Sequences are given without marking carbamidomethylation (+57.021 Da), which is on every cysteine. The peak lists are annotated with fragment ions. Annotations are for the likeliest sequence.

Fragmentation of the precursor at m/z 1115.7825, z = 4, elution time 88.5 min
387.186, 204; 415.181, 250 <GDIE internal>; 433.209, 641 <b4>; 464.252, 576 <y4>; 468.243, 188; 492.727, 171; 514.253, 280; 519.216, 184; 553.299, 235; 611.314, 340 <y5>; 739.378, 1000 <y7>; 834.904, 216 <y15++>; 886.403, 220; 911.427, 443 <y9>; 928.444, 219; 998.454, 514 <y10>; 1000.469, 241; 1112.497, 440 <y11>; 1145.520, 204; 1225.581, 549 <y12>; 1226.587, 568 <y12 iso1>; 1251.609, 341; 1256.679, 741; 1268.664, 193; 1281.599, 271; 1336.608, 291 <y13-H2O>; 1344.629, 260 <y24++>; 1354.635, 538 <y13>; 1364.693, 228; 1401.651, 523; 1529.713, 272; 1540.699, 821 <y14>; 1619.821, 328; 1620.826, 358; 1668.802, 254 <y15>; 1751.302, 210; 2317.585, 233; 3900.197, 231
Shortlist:
#1 FLGDIEVWDQAEKQLENSLNEFGEKWELNSGDGAFYGPK [90%]
Mods: none
Chemical formula: C202H291N49O66
Calculated monoisotopic mass: 4459.0921 Da
Mass error: +2.0 ppm
Backbone bonds with an ion: 12 of 38
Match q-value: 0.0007
Protein match: Threonine--tRNA ligase 1, cytoplasmic (TARS1, P26639)
Residues: 505-543

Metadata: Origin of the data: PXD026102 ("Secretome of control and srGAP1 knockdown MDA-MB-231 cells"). Sample: Homo sapiens. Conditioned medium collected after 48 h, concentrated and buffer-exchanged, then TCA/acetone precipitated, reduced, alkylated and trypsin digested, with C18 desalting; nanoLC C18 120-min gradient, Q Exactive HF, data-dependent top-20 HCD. The sample: strain: MDA-MB-231; material: conditioned medium (secretome); health: breast cancer; time: 48 h conditioning. Peptides were generated by digestion with trypsin. MS/MS acquired on Q Exactive HF.